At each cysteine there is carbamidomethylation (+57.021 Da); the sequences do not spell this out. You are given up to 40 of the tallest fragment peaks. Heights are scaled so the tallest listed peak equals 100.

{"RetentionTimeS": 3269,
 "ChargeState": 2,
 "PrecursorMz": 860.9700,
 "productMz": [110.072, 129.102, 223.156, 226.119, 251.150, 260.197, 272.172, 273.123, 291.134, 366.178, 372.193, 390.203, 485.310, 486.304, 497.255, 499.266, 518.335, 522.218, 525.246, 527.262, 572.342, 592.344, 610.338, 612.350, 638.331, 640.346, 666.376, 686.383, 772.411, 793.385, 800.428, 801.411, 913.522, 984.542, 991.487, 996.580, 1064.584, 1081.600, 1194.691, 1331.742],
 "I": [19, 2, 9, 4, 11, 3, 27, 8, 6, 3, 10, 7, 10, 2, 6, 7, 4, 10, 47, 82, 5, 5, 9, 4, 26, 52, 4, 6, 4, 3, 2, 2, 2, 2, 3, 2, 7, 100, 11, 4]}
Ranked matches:
1) [Acetyl]-FTVHIPALNNSPQLK [very strong, 99%]
Theoretical neutral mass: 1719.9308 Da | Precursor mass error: -3.1 ppm | Explained intensity: 70% | Protein match: Sorting nexin-15 (SNX15, Q9NRS6) | Location: 106-120 | Species: Homo sapiens | Order taken from the database: F1-T2, A7-L8, P12-Q13, L14-K15
Fragment matches:
m/z 110.072: imm H
m/z 129.102: y1-H2O
m/z 223.156: internal HI-CO
m/z 226.119: internal PQ
m/z 251.150: internal HI
m/z 260.197: y2
m/z 273.123: b2-H2O
m/z 291.134: b2
m/z 372.193: b3-H2O
m/z 390.203: b3
m/z 485.310: y4
m/z 499.266: a4
m/z 527.262: b4
m/z 572.342: y5
m/z 612.350: a5
m/z 640.346: b5
m/z 666.376: y12²⁺
m/z 686.383: y6
m/z 800.428: y7
m/z 984.542: y9
m/z 1064.584: y10-NH3
m/z 1081.600: y10
m/z 1194.691: y11
m/z 1331.742: y12

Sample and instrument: Sampled organism(s): Homo sapiens. Proteins were digested with trypsin. Spectra were acquired by HCD fragmentation.